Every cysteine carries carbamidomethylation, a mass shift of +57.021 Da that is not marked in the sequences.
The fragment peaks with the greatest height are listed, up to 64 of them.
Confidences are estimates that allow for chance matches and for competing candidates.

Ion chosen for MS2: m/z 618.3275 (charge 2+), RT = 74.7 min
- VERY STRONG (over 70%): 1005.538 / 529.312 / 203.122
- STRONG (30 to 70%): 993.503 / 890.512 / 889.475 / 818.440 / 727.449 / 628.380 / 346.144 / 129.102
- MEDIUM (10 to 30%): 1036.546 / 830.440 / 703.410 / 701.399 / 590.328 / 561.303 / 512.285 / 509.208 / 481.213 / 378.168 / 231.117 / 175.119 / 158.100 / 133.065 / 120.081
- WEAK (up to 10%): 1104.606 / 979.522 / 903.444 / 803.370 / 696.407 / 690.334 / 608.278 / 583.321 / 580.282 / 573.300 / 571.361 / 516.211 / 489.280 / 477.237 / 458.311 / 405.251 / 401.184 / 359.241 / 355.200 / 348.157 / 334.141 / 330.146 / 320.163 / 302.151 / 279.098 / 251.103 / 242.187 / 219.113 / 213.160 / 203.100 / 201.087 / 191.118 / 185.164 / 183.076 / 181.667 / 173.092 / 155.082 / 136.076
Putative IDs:
1. MVDYVVPTGVR (0.99)
Calculated mass: 1234.6380 Da
Protein's organism: Mycobacterium tuberculosis
Residues whose order the peaks leave open: P7-V10
Peak identities:
Y immonium 136.076
y1 175.119
a2 203.122
b2 231.117
DY-CO internal 251.103
DY internal 279.098
b3 346.144
VPTG internal 355.200
VDY internal 378.168
VDYV internal 477.237
a4 481.213
b4 509.208
y5-NH3 512.285
y5 529.312
a5 580.282
b5 608.278
y6 628.380
y7 727.449
y8 890.512
y9 1005.538
y10 1104.606
Likely also present: EAFADITNTVR, 2+, precursor 618.81. Ions: b2 201.087, b3 348.157, y4 489.280, y5 590.328, y6 703.410, y7 818.440, y8 889.475, y9 1036.546

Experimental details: Taxonomy: Mycobacterium tuberculosis H37Rv. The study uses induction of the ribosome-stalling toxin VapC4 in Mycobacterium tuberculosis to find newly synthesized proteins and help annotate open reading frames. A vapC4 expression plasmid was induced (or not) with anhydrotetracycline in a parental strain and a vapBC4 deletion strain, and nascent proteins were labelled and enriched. The protein sample was treated with trypsin for digestion. The experiment used Orbitrap Eclipse as its mass spectrometer.